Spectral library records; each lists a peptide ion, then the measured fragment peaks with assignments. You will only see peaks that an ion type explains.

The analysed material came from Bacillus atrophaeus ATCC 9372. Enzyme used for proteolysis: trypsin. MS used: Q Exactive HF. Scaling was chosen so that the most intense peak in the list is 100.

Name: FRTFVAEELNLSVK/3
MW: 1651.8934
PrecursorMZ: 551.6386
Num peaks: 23
120.080 66 F immonium
129.102 54 y1-H2O
130.086 30 y1-NH3
147.113 53 y1
183.113 38 LS-H2O internal
187.107 81 SV internal
201.088 29 AE internal
201.123 84 LS internal
215.140 28 y4-NH3++
228.134 29 LN internal
243.133 34 EL internal
246.183 20 y2
333.213 38 y3
560.340 82 y5
651.363 100 b5
673.425 67 y6
694.402 29 a6
722.401 83 b6
802.462 63 y7
851.434 50 b7
913.500 24 y8-H2O
931.511 43 y8
980.489 54 b8
Reliability: confident, 99%

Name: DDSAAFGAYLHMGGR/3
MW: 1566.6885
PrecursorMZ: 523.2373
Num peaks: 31
110.071 30 H immonium
120.081 81 F immonium
131.081 21 SA-CO internal
136.075 43 Y immonium
159.076 35 SA internal
175.118 24 y1
191.117 29 AF-CO internal
203.066 47 a2
205.096 15 FG internal
219.112 16 AF internal
230.112 22 SAA internal
231.060 75 b2
276.133 46 AFG internal
279.134 36 y5++
289.160 35 y3
292.128 24 GAY internal
300.081 71 b3-H2O
318.091 30 b3
371.119 32 b4-H2O
417.206 16 y7++
420.200 54 y4
452.725 19 y8++
481.234 50 y9++
554.768 61 y10++
557.259 100 y5
590.288 24 y11++
670.340 65 y6
833.405 63 y7
904.442 18 y8
961.464 82 y9
1108.530 21 y10
Reliability: confident, 99%

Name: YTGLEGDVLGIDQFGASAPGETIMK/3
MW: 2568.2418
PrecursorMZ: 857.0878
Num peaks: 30
244.093 18 DQ internal
265.118 5 b2
278.153 5 y2
284.123 8 PGE internal
286.140 5 GID internal
304.130 5 b3-H2O
385.170 6 PGET internal
388.204 12 y7++
492.287 9 y4
564.269 6 b5
629.295 5 PGETIM internal
678.348 7 y6
736.309 7 b7
757.395 6 y7-H2O
775.402 100 y7
817.374 7 b8-H2O
835.381 11 b8
846.439 21 y8
930.456 8 b9-H2O
933.470 37 y9
948.466 12 b9
987.482 8 b10-H2O
1004.506 12 y10
1005.493 21 b10
1061.528 48 y11
1100.563 5 b11-H2O
1118.574 10 b11
1208.597 13 y12
1233.597 6 b12
1361.663 8 b13
Reliability: confident, 99%